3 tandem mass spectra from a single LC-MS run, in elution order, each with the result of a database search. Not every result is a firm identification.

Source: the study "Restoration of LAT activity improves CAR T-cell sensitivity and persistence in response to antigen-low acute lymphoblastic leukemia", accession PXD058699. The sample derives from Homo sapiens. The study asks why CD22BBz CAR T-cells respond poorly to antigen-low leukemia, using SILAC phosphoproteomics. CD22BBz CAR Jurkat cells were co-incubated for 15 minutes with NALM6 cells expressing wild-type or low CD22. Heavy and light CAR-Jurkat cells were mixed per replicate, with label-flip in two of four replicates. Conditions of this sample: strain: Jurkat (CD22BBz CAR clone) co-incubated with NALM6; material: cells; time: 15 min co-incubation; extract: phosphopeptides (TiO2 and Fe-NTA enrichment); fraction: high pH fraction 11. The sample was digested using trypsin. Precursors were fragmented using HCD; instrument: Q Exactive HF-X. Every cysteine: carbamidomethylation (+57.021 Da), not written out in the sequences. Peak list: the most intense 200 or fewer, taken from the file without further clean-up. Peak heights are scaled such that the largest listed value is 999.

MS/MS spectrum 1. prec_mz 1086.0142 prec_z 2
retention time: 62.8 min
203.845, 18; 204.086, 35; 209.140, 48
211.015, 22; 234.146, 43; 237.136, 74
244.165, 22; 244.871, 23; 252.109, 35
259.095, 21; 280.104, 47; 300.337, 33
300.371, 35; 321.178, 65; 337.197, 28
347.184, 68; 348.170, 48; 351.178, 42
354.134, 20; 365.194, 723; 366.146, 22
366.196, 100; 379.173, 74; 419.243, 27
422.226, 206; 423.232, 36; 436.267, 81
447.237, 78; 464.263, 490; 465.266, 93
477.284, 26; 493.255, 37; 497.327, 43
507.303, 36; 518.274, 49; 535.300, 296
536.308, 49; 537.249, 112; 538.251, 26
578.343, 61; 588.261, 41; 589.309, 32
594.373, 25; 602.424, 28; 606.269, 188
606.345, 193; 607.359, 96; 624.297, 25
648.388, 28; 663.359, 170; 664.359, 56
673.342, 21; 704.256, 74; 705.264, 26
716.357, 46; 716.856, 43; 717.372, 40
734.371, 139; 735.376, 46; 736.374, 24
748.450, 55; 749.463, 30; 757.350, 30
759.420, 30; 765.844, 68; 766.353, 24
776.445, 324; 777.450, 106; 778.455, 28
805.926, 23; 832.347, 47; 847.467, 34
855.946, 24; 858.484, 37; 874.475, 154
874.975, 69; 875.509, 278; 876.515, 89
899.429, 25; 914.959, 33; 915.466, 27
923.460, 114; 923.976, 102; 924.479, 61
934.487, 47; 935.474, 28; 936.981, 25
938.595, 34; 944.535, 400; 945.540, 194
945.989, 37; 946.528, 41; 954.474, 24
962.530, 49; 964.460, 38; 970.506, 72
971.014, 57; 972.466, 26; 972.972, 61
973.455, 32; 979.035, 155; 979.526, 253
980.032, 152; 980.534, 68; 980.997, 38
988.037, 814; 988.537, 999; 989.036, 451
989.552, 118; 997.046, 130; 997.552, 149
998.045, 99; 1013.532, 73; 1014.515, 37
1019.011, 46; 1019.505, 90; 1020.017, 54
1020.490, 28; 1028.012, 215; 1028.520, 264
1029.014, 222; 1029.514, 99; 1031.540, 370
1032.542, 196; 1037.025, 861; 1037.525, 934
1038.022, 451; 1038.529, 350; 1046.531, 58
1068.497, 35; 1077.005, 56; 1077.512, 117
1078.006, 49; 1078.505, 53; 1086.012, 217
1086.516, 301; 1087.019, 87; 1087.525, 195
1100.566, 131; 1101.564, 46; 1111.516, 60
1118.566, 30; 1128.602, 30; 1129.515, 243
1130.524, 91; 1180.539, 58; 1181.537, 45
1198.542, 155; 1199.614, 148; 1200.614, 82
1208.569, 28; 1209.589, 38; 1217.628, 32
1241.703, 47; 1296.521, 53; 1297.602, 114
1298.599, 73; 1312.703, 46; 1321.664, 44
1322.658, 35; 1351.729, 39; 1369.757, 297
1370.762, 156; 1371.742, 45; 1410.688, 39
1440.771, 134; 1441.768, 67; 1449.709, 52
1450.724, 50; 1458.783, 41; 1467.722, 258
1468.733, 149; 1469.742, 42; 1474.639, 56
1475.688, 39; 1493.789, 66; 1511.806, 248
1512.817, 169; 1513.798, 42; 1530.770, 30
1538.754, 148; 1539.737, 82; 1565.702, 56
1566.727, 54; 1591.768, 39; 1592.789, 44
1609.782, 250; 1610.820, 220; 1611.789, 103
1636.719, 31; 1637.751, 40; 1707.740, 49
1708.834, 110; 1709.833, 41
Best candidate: LNHVAAGLVS[+79.9663]PSLKS[+79.9663]DTSSK
Confidence: almost certain, 99%
Other possibilities: none found
Modified residues: phosphorylation on S10 and phosphorylation on S15; Mass error: +3.0 ppm; Protein match: Serine/arginine-rich splicing factor 11 (SRSF11, Q05519); Residues: 198-217; Protein's organism: Homo sapiens; Neutral mass: 2170.014 Da
Labelled peaks: y2 = 234.15 | y3 = 321.18 | y4 = 422.23 | y5 = 537.25 | y6 = 704.26 | y7 = 832.35 | y10 = 1129.52 | y11 = 1296.52 | y14 = 1565.70 | y15 = 1636.72 | b3 = 365.19 | b4 = 464.26 | b5 = 535.30 | b7 = 663.36 | b8 = 776.45 | b9 = 875.51 | y6-H3PO4 = 606.27 | y7-H3PO4 = 734.37 | y9-H3PO4 = 934.49 | y10-H3PO4 = 1031.54 | y10-H2O = 1111.52 | y11-H3PO4 = 1198.54 | y12-H3PO4 = 1297.60 | y13-H3PO4 = 1410.69 | y14-H3PO4 = 1467.72 | y15-H3PO4 = 1538.75 | y16-H3PO4 = 1609.78 | y18-H3PO4++ = 923.46 | b3-H2O = 347.18 | b3-NH3 = 348.17 | b4-NH3 = 447.24 | b5-NH3 = 518.27 | b6-NH3 = 589.31 | b8-NH3 = 759.42 | b9-NH3 = 858.48 | b10-H3PO4 = 944.54 | b13-H3PO4 = 1241.70 | b13-H2O = 1321.66 | a3 = 337.20 | a4 = 436.27 | a5 = 507.30 | a8 = 748.45 | precursor-H3PO4++ = 1037.03 | precursor-H2O++ = 1077.01 | precursor++ = 1086.01 | int. HV-CO = 209.14 | int. HV = 237.14 | int. NH = 252.11 | int. NHV = 351.18 | b3 isotope = 366.20 | y4 isotope = 423.23 | b4 isotope = 465.27 | b5 isotope = 536.31 | y5 isotope = 538.25 | b7 isotope = 664.36 | y6 isotope = 705.26 | y7-H3PO4 isotope = 735.38 | y7-H3PO4 2nd isotope = 736.37 | b8 isotope = 777.45 | b8 2nd isotope = 778.46 | b9 isotope = 876.52 | b10-H3PO4 isotope = 945.54 | y10-H3PO4 isotope = 1032.54 | precursor-H3PO4++ isotope = 1037.53 | precursor-H3PO4++ 2nd isotope = 1038.02 | precursor-H3PO4++ 3rd isotope = 1038.53 | precursor-H2O++ isotope = 1077.51 | precursor-H2O++ 2nd isotope = 1078.01 | precursor-H2O++ 3rd isotope = 1078.51 | precursor++ isotope = 1086.52 | precursor++ 2nd isotope = 1087.02 | precursor++ 3rd isotope = 1087.53 | y10 isotope = 1130.52 | y12-H3PO4 isotope = 1298.60 | b13-H2O isotope = 1322.66 | y14-H3PO4 isotope = 1468.73 | y14-H3PO4 2nd isotope = 1469.74

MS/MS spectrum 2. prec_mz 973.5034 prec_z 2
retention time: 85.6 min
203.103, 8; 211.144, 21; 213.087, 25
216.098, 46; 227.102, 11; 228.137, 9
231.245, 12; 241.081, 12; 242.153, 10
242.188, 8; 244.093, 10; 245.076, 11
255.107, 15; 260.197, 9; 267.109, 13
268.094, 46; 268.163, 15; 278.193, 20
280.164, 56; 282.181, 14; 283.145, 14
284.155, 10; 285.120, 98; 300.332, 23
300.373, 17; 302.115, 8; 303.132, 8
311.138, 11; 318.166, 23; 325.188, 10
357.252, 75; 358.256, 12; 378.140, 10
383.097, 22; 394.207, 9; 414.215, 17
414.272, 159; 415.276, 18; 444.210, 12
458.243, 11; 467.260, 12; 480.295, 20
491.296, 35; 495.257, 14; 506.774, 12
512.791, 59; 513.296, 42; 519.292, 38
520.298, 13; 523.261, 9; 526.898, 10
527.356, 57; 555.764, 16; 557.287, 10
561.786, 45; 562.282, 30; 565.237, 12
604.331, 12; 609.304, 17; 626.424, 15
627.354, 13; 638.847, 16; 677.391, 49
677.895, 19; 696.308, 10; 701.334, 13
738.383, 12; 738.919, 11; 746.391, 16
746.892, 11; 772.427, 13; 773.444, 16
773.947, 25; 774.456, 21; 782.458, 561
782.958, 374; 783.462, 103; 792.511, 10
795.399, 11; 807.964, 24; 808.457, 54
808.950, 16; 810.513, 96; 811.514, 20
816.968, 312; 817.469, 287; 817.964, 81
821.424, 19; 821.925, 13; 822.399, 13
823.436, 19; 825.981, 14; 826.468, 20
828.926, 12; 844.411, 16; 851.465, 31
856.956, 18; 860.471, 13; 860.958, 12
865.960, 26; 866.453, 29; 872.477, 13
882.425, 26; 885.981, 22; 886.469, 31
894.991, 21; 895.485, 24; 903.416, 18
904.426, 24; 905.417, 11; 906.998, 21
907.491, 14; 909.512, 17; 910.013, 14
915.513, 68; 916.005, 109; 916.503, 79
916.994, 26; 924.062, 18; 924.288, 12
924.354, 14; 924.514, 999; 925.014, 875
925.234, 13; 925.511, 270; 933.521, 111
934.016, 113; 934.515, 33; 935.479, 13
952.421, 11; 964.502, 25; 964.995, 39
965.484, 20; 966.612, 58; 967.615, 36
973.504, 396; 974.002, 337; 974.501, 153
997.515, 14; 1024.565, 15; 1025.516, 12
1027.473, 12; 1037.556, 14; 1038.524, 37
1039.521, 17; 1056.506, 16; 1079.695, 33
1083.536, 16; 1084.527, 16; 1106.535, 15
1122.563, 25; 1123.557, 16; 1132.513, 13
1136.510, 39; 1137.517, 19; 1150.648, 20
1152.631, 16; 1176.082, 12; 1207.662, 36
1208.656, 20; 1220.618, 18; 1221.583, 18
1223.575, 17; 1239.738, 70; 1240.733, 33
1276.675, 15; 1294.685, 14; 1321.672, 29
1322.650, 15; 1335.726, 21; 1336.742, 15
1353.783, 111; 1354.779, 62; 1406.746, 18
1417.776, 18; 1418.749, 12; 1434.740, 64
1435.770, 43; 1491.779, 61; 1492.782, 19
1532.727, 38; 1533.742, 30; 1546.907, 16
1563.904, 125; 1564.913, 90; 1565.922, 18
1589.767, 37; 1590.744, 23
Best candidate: SQS[+79.9663]PINCIRPSVLGPLK
Confidence: almost certain, 99%
Other possibilities: none found
Modified residues: phosphorylation on S3; Mass error: +3.4 ppm; Protein match: PPP2R1A-PPP2R2A-interacting phosphatase regulator 1 (PABIR1, Q96E09); Residues: 187-203; Protein's organism: Homo sapiens; Neutral mass: 1944.992 Da
Labelled peaks: y2 = 260.20 | y3 = 357.25 | y4 = 414.27 | y5 = 527.36 | y6 = 626.42 | y8 = 810.51 | y9 = 966.61 | y10 = 1079.70 | y11 = 1239.74 | y12 = 1353.78 | y12++ = 677.39 | y14 = 1563.90 | y14++ = 782.46 | y15++ = 865.96 | b2 = 216.10 | b3 = 383.10 | b9 = 1136.51 | b13 = 1532.73 | b14 = 1589.77 | y2-H2O = 242.19 | y8-H2O = 792.51 | y14-NH3 = 1546.91 | y14-H2O++ = 773.44 | y14-NH3++ = 773.95 | y15-H3PO4++ = 816.97 | y15-H2O++ = 856.96 | b3-H3PO4 = 285.12 | b5-H3PO4 = 495.26 | b6-H3PO4 = 609.30 | b8-H3PO4 = 882.43 | b9-H3PO4 = 1038.52 | b12-H3PO4 = 1321.67 | b12-H2O++ = 701.33 | b13-H3PO4 = 1434.74 | b14-H3PO4 = 1491.78 | b14-H3PO4++ = 746.39 | b16-H3PO4++ = 851.47 | precursor-H3PO4++ = 924.51 | precursor-H2O++ = 964.50 | precursor-NH3++ = 965.00 | precursor++ = 973.50 | int. PI = 211.14 | int. IN = 228.14 | int. PIN = 325.19 | int. S[+79.9663]PI = 378.14 | y3 isotope = 358.26 | y4 isotope = 415.28 | y12++ isotope = 677.90 | b14-H3PO4++ isotope = 746.89 | y14++ isotope = 782.96 | y14++ 2nd isotope = 783.46 | y8 isotope = 811.51 | y15-H3PO4++ isotope = 817.47 | y15-H3PO4++ 2nd isotope = 817.96 | precursor-H3PO4++ isotope = 925.01 | precursor-H3PO4++ 2nd isotope = 925.51 | y9 isotope = 967.62 | precursor++ isotope = 974.00 | precursor++ 2nd isotope = 974.50 | b9-H3PO4 isotope = 1039.52 | b9 isotope = 1137.52 | y11 isotope = 1240.73 | y12 isotope = 1354.78 | b14-H3PO4 isotope = 1492.78 | b13 isotope = 1533.74 | y14 isotope = 1564.91 | y14 2nd isotope = 1565.92

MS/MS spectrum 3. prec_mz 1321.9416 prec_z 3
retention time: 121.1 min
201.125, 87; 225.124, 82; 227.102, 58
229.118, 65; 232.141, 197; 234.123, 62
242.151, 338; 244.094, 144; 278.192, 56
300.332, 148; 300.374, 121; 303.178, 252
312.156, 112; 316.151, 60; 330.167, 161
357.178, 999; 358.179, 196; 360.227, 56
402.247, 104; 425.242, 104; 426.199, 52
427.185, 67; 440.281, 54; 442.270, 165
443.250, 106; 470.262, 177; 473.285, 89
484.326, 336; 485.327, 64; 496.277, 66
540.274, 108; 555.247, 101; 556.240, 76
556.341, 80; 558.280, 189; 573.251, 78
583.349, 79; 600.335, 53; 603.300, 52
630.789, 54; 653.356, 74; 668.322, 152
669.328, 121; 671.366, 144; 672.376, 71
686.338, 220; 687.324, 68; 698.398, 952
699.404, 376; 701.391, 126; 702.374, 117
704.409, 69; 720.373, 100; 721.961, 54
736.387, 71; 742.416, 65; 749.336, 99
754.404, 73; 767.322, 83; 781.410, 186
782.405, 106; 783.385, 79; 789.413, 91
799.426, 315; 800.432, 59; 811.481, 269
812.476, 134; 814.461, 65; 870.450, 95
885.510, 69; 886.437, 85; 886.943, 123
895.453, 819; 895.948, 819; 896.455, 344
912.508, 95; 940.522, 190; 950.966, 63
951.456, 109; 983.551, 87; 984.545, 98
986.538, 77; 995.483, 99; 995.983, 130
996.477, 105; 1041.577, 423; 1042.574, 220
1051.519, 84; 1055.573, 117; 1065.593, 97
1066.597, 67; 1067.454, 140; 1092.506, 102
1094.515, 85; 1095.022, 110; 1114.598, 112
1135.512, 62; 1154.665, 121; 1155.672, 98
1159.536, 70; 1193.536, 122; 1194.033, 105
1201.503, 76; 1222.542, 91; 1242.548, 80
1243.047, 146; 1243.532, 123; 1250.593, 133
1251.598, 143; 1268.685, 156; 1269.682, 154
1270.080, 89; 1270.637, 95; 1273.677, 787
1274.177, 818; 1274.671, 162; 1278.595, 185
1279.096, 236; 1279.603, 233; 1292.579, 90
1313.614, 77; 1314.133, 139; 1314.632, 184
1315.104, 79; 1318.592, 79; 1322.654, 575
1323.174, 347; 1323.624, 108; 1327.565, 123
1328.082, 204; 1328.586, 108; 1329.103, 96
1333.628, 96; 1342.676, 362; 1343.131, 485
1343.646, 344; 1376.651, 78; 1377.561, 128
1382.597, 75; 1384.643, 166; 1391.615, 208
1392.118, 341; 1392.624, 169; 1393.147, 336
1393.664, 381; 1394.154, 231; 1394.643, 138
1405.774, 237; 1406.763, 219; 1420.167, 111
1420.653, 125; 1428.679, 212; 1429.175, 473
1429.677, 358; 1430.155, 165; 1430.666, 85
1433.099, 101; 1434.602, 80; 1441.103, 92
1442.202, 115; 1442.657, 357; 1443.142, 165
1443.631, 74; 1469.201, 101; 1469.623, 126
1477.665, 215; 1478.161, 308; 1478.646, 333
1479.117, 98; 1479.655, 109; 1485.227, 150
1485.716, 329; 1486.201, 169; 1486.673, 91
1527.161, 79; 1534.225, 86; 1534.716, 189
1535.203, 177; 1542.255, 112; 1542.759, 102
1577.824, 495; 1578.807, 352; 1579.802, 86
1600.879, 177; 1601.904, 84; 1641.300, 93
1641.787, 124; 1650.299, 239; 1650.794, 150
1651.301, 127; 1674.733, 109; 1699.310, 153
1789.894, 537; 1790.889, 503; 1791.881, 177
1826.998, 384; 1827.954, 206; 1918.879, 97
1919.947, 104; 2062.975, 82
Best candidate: LQDISELLATGAGLS[+79.9663]ES[+79.9663]EAEPDGDHNITELPQAVAGR
Confidence: more likely than not, 70%
Other possibilities: LQDISELLAT[+79.9663]GAGLS[+79.9663]ESEAEPDGDHNITELPQAVAGR (less likely, 20%); LQDISELLAT[+79.9663]GAGLSES[+79.9663]EAEPDGDHNITELPQAVAGR (less likely, 10%)
Protein match: Suppressor of SWI4 1 homolog (PPAN, Q9NQ55); Residues: 224-260; Protein's organism: Homo sapiens; Neutral mass: 3962.803 Da
Labelled peaks, assuming the first: y2 = 232.14 | y3 = 303.18 | y4 = 402.25 | y5 = 473.29 | y7 = 698.40 | y8 = 811.48 | y9 = 940.52 | y10 = 1041.58 | y11 = 1154.67 | y12 = 1268.69 | y13 = 1405.77 | y15 = 1577.82 | y15++ = 789.41 | y17 = 1789.89 | y17++ = 895.45 | y19++ = 995.48 | b2 = 242.15 | b3 = 357.18 | b4 = 470.26 | b6 = 686.34 | b7 = 799.43 | b8 = 912.51 | b9 = 983.55 | y17-H2O++ = 886.44 | y17-NH3++ = 886.94 | y18-H2O++ = 950.97 | y18-NH3++ = 951.46 | y21-H3PO4++ = 1094.52 | y23-H3PO4++ = 1242.55 | y27-H3PO4++ = 1391.62 | y29-H3PO4++ = 1477.67 | y30-H3PO4++ = 1534.23 | b2-NH3 = 225.12 | b5-NH3 = 540.27 | b6-H2O = 668.32 | b7-H2O = 781.41 | a4 = 442.27 | int. IS = 201.13 | int. EP = 227.10 | int. DI = 229.12 | int. QD = 244.09 | int. ISE-H2O = 312.16 | int. DIS = 316.15 | int. ISE = 330.17 | int. EAEP = 427.19 | int. ISEL = 443.25 | b3 isotope = 358.18 | b6-H2O isotope = 669.33 | y7 isotope = 699.40 | b7 isotope = 800.43 | y17++ isotope = 895.95 | y17++ 2nd isotope = 896.46 | y19++ isotope = 995.98 | y19++ 2nd isotope = 996.48 | y10 isotope = 1042.57 | y21-H3PO4++ isotope = 1095.02 | y11 isotope = 1155.67 | y23-H3PO4++ isotope = 1243.05 | y12 isotope = 1269.68 | y27-H3PO4++ isotope = 1392.12 | y27-H3PO4++ 2nd isotope = 1392.62 | y29-H3PO4++ isotope = 1478.16 | y30-H3PO4++ isotope = 1534.72 | y17 isotope = 1790.89 | y17 2nd isotope = 1791.88